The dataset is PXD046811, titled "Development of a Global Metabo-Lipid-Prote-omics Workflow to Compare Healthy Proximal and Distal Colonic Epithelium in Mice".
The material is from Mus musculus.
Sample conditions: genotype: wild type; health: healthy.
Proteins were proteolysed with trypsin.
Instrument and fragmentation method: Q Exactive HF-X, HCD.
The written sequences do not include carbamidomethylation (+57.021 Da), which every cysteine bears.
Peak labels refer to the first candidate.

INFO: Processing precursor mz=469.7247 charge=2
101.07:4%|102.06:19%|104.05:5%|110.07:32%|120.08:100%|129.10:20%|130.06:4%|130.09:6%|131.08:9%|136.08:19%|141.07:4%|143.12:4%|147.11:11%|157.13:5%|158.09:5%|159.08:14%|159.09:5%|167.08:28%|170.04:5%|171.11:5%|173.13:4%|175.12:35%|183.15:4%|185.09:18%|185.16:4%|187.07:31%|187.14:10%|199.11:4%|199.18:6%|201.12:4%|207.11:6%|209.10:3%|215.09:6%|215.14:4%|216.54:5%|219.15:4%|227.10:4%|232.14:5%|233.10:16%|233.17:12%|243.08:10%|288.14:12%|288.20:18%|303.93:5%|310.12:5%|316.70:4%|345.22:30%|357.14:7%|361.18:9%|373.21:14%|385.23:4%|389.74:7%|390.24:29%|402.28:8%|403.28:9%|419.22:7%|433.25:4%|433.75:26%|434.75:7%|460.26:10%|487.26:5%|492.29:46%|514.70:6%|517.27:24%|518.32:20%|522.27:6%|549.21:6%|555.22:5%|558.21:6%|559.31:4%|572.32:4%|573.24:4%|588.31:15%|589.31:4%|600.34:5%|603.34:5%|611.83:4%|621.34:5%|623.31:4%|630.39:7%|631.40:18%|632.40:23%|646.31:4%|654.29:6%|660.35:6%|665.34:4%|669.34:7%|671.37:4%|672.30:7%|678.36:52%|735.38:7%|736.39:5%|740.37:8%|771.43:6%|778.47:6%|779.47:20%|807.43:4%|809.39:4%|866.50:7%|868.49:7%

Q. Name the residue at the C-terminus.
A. That is arginine (R).

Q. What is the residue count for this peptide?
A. It has 8 residues.

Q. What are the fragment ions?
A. 175.12 [y1 +R], 288.20 [y2 +L], 345.22 [y3 +G], 492.29 [y4 +F], 621.34 [y5 +E], 678.36 [y6 +G], 809.39 [y7 +M], 158.09 [y1-NH3], 660.35 [y6-H2O], 243.08 [b2-H2O], 102.06 [a1], 233.10 [a2], 104.05 [imm M], 120.08 [imm F]

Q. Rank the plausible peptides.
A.
* EMGEFGLR, probability 99%

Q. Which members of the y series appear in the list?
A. y1, y2, y3, y4, y5, y6 and y7.

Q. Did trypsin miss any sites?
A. Count: 0.

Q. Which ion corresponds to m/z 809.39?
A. The peak at m/z 809.39 belongs to y7, i.e. the last 7 residues (MGEFGLR), charge 1+.

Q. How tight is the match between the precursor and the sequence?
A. The calculated value is m/z 469.7237, and the resulting error is +2.2 ppm.